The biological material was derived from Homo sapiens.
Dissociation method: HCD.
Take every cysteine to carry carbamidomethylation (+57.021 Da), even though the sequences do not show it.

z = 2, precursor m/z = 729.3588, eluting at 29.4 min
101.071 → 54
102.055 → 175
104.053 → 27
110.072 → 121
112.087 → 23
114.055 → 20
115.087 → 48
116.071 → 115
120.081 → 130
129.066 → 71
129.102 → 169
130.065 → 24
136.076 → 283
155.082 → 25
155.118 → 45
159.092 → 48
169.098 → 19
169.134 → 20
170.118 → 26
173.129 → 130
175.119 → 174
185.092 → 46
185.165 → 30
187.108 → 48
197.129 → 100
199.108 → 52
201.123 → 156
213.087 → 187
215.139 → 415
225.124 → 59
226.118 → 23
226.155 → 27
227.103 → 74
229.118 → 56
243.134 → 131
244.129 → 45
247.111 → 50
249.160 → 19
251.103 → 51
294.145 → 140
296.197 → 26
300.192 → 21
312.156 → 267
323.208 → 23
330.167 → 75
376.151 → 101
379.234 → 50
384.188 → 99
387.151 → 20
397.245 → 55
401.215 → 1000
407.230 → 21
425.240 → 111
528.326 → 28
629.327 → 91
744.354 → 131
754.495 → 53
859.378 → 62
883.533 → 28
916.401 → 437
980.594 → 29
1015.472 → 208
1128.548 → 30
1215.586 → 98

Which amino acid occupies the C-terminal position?
R = arginine.

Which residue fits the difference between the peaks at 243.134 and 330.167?
The distance between the peaks is 87.033, which fits the residue mass of serine (S), 87.032.

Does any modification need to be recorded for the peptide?
No, there is none to report.

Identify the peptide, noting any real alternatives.
EISLVGDDLDPER
Conf.: confident, 99%

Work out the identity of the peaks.
y1 at 175.119 | y3 at 401.215 | y5 at 629.327 | y6 at 744.354 | y7 at 859.378 | y8 at 916.401 | y9 at 1015.472 | y10 at 1128.548 | y11 at 1215.586 | b2 at 243.134 | b3 at 330.167 | y3-NH3 at 384.188 | b2-H2O at 225.124 | b3-H2O at 312.156 | b4-H2O at 425.240 | a1 at 102.055 | a2 at 215.139 | int. IS-CO at 173.129 | int. DP-CO at 185.092 | int. PE-CO at 199.108 | int. IS at 201.123 | int. DP at 213.087 | int. PE at 227.103 | int. DL at 229.118 | int. SLV at 300.192 | int. VGDD at 387.151 | immonium R-NH3 at 112.087

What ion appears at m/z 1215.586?
The peak at m/z 1215.586 is y11: the last 11 residues (SLVGDDLDPER), charge 1+.